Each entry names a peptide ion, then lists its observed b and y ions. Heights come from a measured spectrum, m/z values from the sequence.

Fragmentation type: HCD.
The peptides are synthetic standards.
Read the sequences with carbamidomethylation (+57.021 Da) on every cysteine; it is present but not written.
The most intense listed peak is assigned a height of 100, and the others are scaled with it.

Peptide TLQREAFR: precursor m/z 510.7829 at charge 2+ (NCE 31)
175.119	100	y_1
215.139	35	b_2
314.674	1	b_5++
322.187	9	y_2
339.688	6	y_5++
343.198	5	b_3
350.193	3	b_6++
393.224	46	y_3
403.717	12	y_6++
460.259	13	y_7++
499.299	14	b_4
522.267	33	y_4
628.341	26	b_5
678.368	3	y_5
699.378	27	b_6
806.427	3	y_6
846.447	47	b_7

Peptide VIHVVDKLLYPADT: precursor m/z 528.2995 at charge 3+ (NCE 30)
120.066	100	y_1
213.160	13	b_2
235.092	34	y_2
350.219	63	b_3
396.242	4	b_7++
403.182	15	y_4
449.287	37	b_4
452.784	16	b_8++
509.326	13	b_9++
548.355	15	b_5
566.246	7	y_5
590.858	26	b_10++
663.382	13	b_6
674.903	5	b_12++
732.417	15	b_13++
791.477	11	b_7
904.561	10	b_8
1017.646	12	b_9
1180.709	13	b_10

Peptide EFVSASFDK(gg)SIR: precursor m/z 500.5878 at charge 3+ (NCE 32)
175.119	25	y_1
277.118	18	b_2
288.203	17	y_2
309.190	6	y_4++
366.704	9	y_5++
375.235	53	y_3
376.187	2	b_3
440.238	31	y_6++
483.754	57	y_7++
519.272	18	y_8++
562.788	29	y_9++
612.323	6	y_10++
617.373	44	y_4
732.400	100	y_5
879.468	61	y_6
966.500	90	y_7
1037.537	20	y_8
1124.569	19	y_9

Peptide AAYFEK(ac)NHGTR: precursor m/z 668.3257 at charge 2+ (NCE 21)
143.081	3	b_2
175.119	5	y_1
306.145	22	b_3
333.188	26	y_3
442.223	3	y_7++
453.213	3	b_4
470.247	14	y_4
515.757	51	y_8++
582.256	3	b_5
584.290	20	y_5
597.289	100	y_9++
632.807	18	y_10++
752.361	5	b_6
754.395	28	y_6
883.438	33	y_7
1003.463	14	b_8
1030.506	26	y_8
1193.570	5	y_9

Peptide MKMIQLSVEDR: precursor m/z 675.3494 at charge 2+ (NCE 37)
175.119	83	y_1
260.143	45	b_2
290.146	17	y_2
391.183	52	b_3
419.188	10	y_3
504.267	9	b_4
518.257	13	y_4
605.289	52	y_5
609.829	8	y_10++
718.373	62	y_6
846.432	68	y_7
959.516	75	y_8
1090.556	100	y_9
1218.651	5	y_10

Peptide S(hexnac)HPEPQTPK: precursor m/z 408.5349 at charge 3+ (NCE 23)
244.166	6	y_2
398.714	2	y_7++
467.243	3	y_8++
570.325	12	y_5
699.367	2	y_6
796.420	100	y_7

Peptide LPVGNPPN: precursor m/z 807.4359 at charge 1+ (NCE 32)
211.144	4	b_2
230.114	13	y_2
310.213	2	b_3
327.166	100	y_3
367.234	2	b_4
441.209	2	y_4
481.277	13	b_5
578.330	4	b_6
694.352	4	y_7

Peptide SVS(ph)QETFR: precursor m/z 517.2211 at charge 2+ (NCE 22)
175.119	7	y_1
187.108	43	b_2
322.187	7	y_2
354.106	7	b_3
423.235	15	y_3
424.171	6	y_6++
473.705	5	y_7++
552.278	19	y_4
611.207	2	b_5
680.336	15	y_5
847.335	100	y_6